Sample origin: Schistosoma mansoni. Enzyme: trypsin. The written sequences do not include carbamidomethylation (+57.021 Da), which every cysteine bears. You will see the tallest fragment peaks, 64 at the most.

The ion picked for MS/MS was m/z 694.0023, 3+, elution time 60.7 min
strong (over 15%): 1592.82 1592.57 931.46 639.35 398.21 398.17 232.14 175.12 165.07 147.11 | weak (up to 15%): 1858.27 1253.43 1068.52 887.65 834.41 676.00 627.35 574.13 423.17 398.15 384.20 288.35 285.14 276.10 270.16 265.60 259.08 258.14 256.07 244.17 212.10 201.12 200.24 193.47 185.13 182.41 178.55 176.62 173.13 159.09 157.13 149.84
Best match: M(+15.99)QFLTEVFHPNIYPDGR (high, 90%)
Mods: oxidation on M1 | Elemental formula: C95H138N24O27S | Calculated monoisotopic mass: 2078.9884 Da | Precursor mass error: -1.6 ppm | Explained intensity: 32% | Cleavages seen: 7 of 16 | Source protein: Ubiquitin-conjugating enzyme E2 G2 (G4LWV8) | Observed mass: 2078.985 Da
Fragment assignments: y1+ 175.12; b2-CH4SO+ 212.10; y2+ 232.14; b2-NH3+ 259.08; b2+ 276.10; VFH internal 384.20; b3+ 423.17; y7+ 834.41; y8+ 931.46; y9+ 1068.52